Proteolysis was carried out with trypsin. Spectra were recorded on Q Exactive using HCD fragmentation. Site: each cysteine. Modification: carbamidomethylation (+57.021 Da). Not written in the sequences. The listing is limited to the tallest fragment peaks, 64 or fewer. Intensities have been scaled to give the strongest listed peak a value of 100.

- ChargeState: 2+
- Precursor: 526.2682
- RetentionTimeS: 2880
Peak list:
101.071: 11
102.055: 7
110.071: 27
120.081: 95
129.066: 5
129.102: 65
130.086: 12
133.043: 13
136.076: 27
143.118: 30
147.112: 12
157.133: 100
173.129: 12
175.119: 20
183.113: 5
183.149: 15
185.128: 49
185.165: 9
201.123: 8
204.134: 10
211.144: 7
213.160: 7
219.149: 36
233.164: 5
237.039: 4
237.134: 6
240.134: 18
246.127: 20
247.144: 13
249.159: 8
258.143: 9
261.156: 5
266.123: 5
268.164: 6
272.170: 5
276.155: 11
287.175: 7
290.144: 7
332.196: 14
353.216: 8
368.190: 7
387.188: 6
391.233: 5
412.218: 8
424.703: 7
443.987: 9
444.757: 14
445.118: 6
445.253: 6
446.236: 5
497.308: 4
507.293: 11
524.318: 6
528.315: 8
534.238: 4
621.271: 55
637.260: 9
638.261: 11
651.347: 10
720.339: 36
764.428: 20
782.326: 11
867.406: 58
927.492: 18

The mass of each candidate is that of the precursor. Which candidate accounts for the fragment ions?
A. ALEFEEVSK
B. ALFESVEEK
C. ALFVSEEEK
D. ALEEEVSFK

Answer: C

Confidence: confident
Matched peaks:
- E immonium, 102.055
- F immonium, 120.081
- y1-H2O, 129.102
- y1-NH3, 130.086
- y1, 147.112
- a2, 157.133
- b2, 185.128
- internal-FV-CO, 219.149
- internal-FV, 247.144
- y2-H2O, 258.143
- y2, 276.155
- b3, 332.196
- y3-H2O, 387.188
- y4, 534.238
- y5, 621.271
- y6, 720.339
- y7, 867.406